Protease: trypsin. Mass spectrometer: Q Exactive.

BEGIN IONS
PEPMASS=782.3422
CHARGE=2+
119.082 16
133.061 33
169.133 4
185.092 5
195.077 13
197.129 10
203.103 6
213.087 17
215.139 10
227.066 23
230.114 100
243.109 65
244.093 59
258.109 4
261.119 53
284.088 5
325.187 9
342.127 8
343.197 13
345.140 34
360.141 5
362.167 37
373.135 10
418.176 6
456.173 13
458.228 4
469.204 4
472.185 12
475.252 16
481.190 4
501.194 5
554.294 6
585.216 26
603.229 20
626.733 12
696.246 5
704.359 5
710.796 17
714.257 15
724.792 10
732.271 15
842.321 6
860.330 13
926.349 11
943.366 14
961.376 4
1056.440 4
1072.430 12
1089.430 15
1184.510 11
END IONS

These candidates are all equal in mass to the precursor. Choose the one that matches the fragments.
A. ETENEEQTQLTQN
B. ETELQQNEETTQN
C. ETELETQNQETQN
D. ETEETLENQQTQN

Final answer: A, ETENEEQTQLTQN.

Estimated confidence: confident
Annotated peaks: y1 (133.061), internal LT-H2O (197.129), a2 (203.103), b2-H2O (213.087), internal LT (215.139), internal QT (230.114), y2-H2O (243.109), y2-NH3 (244.093), internal EQ (258.109), y2 (261.119), internal TQL-H2O (325.187), b3-H2O (342.127), internal TQL (343.197), y3-NH3 (345.140), b3 (360.141), y3 (362.167), internal ENE (373.135), b4-H2O (456.173), y4-NH3 (458.228), y4 (475.252), internal NEEQ (501.194), b5-H2O (585.216), b5 (603.229), y6 (704.359), b6-H2O (714.257), b6 (732.271), b7-H2O (842.321), b7 (860.330), b8-H2O (943.366), b8 (961.376), b9 (1089.430), b10-H2O (1184.510)